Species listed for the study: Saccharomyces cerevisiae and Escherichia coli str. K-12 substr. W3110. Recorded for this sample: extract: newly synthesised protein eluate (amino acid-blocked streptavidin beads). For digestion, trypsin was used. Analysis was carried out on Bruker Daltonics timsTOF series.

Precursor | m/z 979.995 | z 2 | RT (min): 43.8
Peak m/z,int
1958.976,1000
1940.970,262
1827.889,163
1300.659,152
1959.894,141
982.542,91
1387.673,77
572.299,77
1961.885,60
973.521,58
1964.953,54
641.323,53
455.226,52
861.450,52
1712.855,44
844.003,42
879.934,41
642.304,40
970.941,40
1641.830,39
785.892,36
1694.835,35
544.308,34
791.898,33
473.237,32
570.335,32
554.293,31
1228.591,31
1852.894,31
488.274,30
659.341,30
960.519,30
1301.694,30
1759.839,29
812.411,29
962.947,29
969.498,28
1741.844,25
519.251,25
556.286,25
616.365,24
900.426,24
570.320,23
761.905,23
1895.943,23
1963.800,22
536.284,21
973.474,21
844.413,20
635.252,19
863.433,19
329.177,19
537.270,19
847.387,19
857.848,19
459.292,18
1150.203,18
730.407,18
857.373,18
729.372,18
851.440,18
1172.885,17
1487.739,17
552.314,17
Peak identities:
455.23	b5-H2O
473.24	b5
488.27	y5
544.31	a6
554.29	b6-H2O
572.30	b6
616.37	y6
641.32	b7-H2O
642.30	b7-NH3
659.34	b7
730.41	y7
785.89	y15-NH3^2
812.41	b16-H2O^2
844.41	y8-NH3
851.44	y16^2
861.45	y8
879.93	y17^2
960.52	y9
1300.66	y12
1387.67	y13
1641.83	b16
1694.84	b17-H2O
1712.86	b17
1741.84	y17-NH3
1827.89	b18
1958.98	precursor
Peptide: SIGNTVSPQDVMNKLGADI
ID confidence: very high, 99%
Close rivals: none
Modified residues: none | Theoretical neutral mass: 1957.9779 Da | Explained intensity: 60% | Bond coverage: 13 of 18 | Protein: Isoleucine--tRNA ligase (ileS, Q8XA49) | Residues: 606-624 | Order not fixed by the main ion series: S1-I2, N4-T5, P8-D10, L15-G16